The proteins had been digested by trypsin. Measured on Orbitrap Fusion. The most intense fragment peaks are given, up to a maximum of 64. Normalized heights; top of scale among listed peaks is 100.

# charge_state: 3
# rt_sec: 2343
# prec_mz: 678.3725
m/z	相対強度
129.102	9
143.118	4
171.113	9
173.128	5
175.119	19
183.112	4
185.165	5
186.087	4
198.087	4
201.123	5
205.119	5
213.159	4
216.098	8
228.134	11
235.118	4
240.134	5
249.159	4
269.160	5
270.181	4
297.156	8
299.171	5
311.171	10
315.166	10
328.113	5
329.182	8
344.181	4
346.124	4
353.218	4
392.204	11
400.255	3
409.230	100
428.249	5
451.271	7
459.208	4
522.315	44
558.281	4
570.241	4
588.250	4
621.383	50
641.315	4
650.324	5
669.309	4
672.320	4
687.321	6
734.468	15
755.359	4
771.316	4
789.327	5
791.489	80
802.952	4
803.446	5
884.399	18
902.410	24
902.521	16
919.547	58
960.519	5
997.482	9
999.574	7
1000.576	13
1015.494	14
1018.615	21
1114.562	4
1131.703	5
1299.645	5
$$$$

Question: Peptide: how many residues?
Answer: Residues: 19.

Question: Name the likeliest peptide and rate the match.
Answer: IGGTVEDTELVQGLVIPHR
Match confidence: 99%

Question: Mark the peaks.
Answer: 143.118 is a2, 171.113 is b2, 173.128 is int. TV-CO, 175.119 is y1, 183.112 is int. TV-H2O, 185.165 is int. LV-CO, 186.087 is int. QG, 198.087 is int. GGT-H2O, 201.123 is int. TV, 205.119 is y3(2+), 213.159 is int. LV, 216.098 is int. GGT, 228.134 is b3, 235.118 is int. PH, 270.181 is int. GLV, 299.171 is int. QGL, 311.171 is b4-H2O, 315.166 is int. GGTV, 328.113 is int. EDT-H2O, 329.182 is b4, 344.181 is int. TEL, 346.124 is int. EDT, 392.204 is y3-NH3, 400.255 is a5, 409.230 is y3, 428.249 is b5, 459.208 is int. DTEL, 522.315 is y4, 621.383 is y5, 672.320 is b7, 734.468 is y6, 755.359 is b8-H2O, 791.489 is y7, 884.399 is b9-H2O, 902.410 is b9, 902.521 is y8-NH3, 919.547 is y8, 960.519 is y18(2+), 997.482 is b10-H2O, 1015.494 is b10, 1018.615 is y9, 1114.562 is b11, 1131.703 is y10, 1299.645 is b13

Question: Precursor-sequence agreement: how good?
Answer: From the calculated m/z, 678.3724, an error of +0.2 ppm follows.

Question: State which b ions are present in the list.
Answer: b2, b3, b4, b5, b7, b9, b10, b11 and b13.

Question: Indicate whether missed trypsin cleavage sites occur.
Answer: No missed cleavages.